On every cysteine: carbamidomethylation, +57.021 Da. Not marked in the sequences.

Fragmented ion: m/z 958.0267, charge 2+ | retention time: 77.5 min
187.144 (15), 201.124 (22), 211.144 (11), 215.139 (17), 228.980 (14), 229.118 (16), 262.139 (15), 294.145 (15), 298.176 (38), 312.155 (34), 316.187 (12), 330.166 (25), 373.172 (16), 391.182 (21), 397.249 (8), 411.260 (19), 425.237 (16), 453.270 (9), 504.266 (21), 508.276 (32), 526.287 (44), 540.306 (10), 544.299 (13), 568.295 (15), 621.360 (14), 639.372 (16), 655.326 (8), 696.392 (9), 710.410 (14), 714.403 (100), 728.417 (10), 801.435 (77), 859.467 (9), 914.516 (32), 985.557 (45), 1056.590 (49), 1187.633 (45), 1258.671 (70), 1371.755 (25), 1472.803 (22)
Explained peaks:
187.144: TL-CO internal
201.124: a2
211.144: PL internal
215.139: TL internal
229.118: b2
262.139: y2
298.176: ISP internal
312.155: b3-H2O
316.187: TLT internal
330.166: b3
373.172: y3-H2O
391.182: y3
411.260: ISPL internal
425.237: b4-H2O
453.270: PLIE internal
504.266: y4
526.287: b5-H2O
544.299: b5
568.295: PLIED internal
639.372: b6-H2O
696.392: y6-H2O
710.410: b7-H2O
714.403: y6
728.417: b7
801.435: y7
859.467: b8
914.516: y8
985.557: y9
1056.590: y10
1187.633: y11
1258.671: y12
1371.755: y13
1472.803: y14
ID: EVTLTIAMAAISPLIEDK (prob. 99%)
Chemical formula: C85H147N19O28S
Error: +0.3 ppm
Share of listed intensity explained: 90%
Backbone bonds with an ion: 14 of 17
Order not fixed by the main ion series: E1-V2, P13-L14, D17-K18

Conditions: Conditions of this sample: organism: Metallosphaera javensis; material: whole cells; treatment: none (host monoculture). The sample was digested using trypsin. Instrument: Orbitrap Exploris 480; fragmentation: HCD.